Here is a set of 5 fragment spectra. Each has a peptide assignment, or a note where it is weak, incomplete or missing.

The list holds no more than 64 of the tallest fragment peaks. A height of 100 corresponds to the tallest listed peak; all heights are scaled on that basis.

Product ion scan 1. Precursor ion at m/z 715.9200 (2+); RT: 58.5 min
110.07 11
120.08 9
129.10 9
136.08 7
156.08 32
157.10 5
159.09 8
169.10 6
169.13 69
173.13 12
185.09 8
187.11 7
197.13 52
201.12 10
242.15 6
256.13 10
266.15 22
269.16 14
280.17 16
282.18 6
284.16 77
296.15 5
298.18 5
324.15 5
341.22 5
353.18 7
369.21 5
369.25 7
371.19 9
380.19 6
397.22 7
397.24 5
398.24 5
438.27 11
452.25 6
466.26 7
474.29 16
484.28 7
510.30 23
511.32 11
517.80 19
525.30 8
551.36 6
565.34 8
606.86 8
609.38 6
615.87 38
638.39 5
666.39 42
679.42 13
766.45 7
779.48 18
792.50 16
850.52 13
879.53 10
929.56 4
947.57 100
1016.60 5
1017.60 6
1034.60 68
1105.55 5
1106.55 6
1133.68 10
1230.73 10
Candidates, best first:
1. LSPVSPALGVLQLH | very high
Peak identities: y9 947.57, int SPV 284.16, int PV-CO 169.13, y10 1034.60, int PV 197.13, y6 666.39, y12 2+ 615.87, y1 156.08, y4 510.30, int SPV-H2O 266.15, y10 2+ 517.80, y7 779.48, y9 2+ 474.29, b3-H2O 280.17, y2 269.16, y8 850.52, a2 173.13, int PALGV 438.27, imm. H 110.07, b2 201.12, int SPA 256.13, y12 1230.73, y11 1133.68, int GV-CO 129.10, int SPVS 371.19, int SP 185.09, int PVSPAL 565.34, y12-H2O 2+ 606.86, y3 397.22, b5 484.28, a4 369.25, int VS 187.11, int PALGVL 551.36, int PA 169.10, int PAL 282.18, y5 609.38, y3-NH3 380.19, int PVSPA 452.25, int LQ 242.15, int GV 157.10, b3 298.18, int VLQ 341.22, b4 397.24, int GVLQ 398.24, int SPAL 369.21

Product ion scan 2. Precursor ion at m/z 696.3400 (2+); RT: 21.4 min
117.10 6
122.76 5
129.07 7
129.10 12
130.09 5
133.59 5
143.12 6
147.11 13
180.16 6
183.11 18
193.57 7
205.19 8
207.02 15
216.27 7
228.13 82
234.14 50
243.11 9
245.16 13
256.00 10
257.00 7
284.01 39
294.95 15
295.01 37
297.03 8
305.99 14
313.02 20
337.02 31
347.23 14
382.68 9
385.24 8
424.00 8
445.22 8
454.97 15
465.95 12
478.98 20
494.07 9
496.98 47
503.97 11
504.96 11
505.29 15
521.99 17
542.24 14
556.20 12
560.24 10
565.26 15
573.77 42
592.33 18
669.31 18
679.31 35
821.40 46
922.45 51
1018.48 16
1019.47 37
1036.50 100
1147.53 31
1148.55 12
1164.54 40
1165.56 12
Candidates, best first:
1. GAVQNTNDSSALSK | very high
Peak identities: y10 1036.50, b3 228.13, y9 922.45, y2 234.14, y8 821.40, y11-H2O 2+ 573.77, y11 1164.54, y10-NH3 1019.47, y11-NH3 1147.53, y6 592.33, y10-H2O 1018.48, y5 505.29, y3 347.23, y1 147.11, y1-H2O 129.10, int QN 243.11, b2 129.07, y1-NH3 130.09

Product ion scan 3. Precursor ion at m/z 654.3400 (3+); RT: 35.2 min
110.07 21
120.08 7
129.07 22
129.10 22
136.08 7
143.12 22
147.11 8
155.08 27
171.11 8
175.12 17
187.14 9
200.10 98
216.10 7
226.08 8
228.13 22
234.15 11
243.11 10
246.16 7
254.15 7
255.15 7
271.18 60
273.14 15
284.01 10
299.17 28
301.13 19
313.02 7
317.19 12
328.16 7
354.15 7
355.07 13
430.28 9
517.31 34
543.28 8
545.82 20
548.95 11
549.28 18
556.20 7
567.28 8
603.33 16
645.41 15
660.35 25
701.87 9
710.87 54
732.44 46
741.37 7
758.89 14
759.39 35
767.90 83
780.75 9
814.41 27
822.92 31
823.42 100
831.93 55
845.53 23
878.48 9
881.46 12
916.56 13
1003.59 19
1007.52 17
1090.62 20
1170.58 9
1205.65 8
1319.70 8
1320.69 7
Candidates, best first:
1. AGAVQNTNDSSALSKRSLAA | very high
Peak identities: y16-NH3 2+ 823.42, b3 200.10, y15 2+ 767.90, a4 271.18, y16 2+ 831.93, y14 2+ 710.87, y7 732.44, y15-NH3 2+ 759.39, y5 517.31, y16-H2O 2+ 822.92, b4 299.17, y13 2+ 660.35, y8 845.53, int VQ 228.13, b2 129.07, int AV-CO 143.12, y11 1090.62, y11 2+ 545.82, y10 1003.59, y12 2+ 603.33, y6 645.41, y15-H2O 2+ 758.89, y9 916.56, y17 2+ 881.46, int QN 243.11, y14-H2O 2+ 701.87, y13 1319.70, y12 1205.65, int AV 171.11, int NT 216.10

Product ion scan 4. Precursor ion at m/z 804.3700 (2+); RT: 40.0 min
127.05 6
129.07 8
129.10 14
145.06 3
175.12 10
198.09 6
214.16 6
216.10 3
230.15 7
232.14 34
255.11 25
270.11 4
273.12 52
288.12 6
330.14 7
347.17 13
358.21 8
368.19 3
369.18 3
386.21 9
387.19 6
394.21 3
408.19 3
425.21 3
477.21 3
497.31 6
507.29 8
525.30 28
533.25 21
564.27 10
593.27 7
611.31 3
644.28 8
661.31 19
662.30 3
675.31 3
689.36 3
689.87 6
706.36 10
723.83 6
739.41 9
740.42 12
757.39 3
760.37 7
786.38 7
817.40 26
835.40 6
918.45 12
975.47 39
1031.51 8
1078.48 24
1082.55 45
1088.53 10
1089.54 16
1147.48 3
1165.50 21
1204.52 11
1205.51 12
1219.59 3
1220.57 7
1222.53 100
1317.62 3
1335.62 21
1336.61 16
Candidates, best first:
1. SQGISC[Carbamidomethyl]GTGVQWDGR | moderate
Peak identities: y11 1222.53, b3 273.12, y9 975.47, y2 232.14, y7 817.40, b3-H2O 255.11, y12 1335.62, y4 533.25, y5 661.31, y3 347.17, y8 918.45, y11-NH3 1205.51, y11-H2O 1204.52, y1 175.12, b4 386.21, a4 358.21, y5-NH3 644.28, y3-NH3 330.14, y6 760.37, b2-H2O 198.09, b4-H2O 368.19, b4-NH3 369.18, b2 216.10

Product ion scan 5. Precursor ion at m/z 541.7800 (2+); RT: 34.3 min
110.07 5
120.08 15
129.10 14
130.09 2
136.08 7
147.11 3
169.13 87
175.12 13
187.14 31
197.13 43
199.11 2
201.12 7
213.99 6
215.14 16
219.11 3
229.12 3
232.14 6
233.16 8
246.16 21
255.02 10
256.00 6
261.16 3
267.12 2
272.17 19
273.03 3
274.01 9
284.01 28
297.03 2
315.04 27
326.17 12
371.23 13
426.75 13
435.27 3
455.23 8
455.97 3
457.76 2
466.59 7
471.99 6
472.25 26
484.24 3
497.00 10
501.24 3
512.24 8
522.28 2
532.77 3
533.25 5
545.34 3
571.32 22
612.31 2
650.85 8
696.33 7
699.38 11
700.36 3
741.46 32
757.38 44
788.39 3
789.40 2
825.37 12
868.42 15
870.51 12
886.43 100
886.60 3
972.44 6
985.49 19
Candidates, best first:
1. PVEGEVPEAR | very high
Peak identities: y8 886.43, a2 169.13, y7 757.38, b2 197.13, y4 472.25, y5 571.32, y2 246.16, y9 985.49, y8-H2O 868.42, y1 175.12, b3 326.17, b5 512.24, y4-NH3 455.23, int VE-CO 201.12, parent-H2O 2+ 532.77, y9-H2O 2+ 484.24, int VE 229.12, y6 700.36

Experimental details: This one is from Homo sapiens. Method used for fragmentation: HCD.